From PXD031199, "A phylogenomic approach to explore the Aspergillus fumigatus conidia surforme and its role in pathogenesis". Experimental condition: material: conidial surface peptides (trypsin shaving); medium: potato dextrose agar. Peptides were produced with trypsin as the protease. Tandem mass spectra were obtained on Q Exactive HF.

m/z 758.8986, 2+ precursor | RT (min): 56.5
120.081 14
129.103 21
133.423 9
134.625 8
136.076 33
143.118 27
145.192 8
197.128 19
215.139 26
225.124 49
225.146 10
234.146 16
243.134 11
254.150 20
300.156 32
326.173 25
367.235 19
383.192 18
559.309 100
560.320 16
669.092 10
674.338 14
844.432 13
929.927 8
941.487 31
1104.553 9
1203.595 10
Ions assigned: {"234.146": "y(2) +SK", "559.309": "y(5) +PLD", "674.338": "y(6) +D", "844.432": "y(8) +AV", "941.487": "y(9) +P", "1104.553": "y(10) +Y", "243.134": "b(2) +EL", "300.156": "b(3) +G", "129.103": "y(1)-18", "225.124": "b(2)-18", "215.139": "a(2)", "326.173": "internal-DPL", "383.192": "internal-PAVD", "136.076": "imm. Y"}
Sequences that fit: {"ELGIYPAVDPLDSK": 0.99}
Elemental formula: C69H109N15O23
Monoisotopic mass: 1515.7821 Da
Precursor mass error: +0.4 ppm
Share of listed intensity explained: 69%
Order not shown by the fragments: E1-L2, A7-V8, P10-D12, S13-K14